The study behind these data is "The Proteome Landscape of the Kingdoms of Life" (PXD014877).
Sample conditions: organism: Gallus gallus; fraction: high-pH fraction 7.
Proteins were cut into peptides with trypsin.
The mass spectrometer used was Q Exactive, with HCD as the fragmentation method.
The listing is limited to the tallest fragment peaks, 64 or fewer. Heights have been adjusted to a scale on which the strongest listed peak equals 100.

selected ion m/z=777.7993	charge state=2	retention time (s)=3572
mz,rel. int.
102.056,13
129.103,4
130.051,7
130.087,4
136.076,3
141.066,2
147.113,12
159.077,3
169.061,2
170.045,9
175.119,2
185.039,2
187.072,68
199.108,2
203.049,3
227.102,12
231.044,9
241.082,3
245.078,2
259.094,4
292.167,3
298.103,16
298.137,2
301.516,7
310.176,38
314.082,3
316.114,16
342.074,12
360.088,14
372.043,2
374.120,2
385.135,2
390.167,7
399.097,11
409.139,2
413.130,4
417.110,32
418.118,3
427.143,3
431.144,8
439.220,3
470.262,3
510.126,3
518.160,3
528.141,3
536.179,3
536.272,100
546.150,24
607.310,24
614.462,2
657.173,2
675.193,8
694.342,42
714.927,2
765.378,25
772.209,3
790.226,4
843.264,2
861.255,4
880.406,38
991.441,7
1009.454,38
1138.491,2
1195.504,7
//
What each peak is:
147.113: y1
310.176: y2
439.220: y3
536.272: y4
607.310: y5
694.342: y6
765.378: y7
880.406: y8
1009.454: y9
1138.491: y10
1195.504: y11
231.044: b2
360.088: b3
417.110: b4
546.150: b5
675.193: b6
790.226: b7
861.255: b8
129.103: y1-H2O
130.087: y1-NH3
292.167: y2-H2O
991.441: y9-H2O
342.074: b3-H2O
399.097: b4-H2O
528.141: b5-H2O
772.209: b7-H2O
203.049: a2
518.160: a5
141.066: internal AS-H2O
159.077: internal AS
169.061: internal EG-H2O
187.072: internal EG
199.108: internal PE-CO
227.102: internal PE
241.082: internal EE-H2O
245.078: internal ED
259.094: internal EE
298.103: internal EGE-H2O
316.114: internal EGE
374.120: internal EED
390.167: internal PEY
431.144: internal GEED
102.056: imm(E)
136.076: imm(Y)
Assignment: C[+39.9949]SEGEEDASAPEYK [leaning]
Precursor neutral mass: 1553.584 Da